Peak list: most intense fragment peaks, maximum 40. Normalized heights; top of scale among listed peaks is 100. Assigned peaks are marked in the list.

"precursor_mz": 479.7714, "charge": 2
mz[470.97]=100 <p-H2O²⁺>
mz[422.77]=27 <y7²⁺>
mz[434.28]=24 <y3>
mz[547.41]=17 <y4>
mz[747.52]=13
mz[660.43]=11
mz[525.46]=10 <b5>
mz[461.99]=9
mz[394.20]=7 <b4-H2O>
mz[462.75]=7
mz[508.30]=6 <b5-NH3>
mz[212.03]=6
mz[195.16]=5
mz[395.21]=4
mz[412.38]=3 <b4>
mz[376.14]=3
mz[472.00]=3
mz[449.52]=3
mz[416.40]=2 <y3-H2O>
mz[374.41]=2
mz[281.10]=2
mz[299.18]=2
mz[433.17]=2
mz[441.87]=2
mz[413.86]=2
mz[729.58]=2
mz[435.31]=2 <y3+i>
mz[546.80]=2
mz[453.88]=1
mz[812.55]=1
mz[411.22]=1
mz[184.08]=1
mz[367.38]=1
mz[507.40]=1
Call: NLSPLTWK
Estimated confidence: likely, 80%
Competing matches: none close

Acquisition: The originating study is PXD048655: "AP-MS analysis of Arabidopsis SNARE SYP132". Sample origin: Arabidopsis thaliana. Proteolytic enzyme: trypsin. The instrument was LTQ Orbitrap Elite, and the fragmentation method was CID. Fragment tolerance: 0.5 m/z.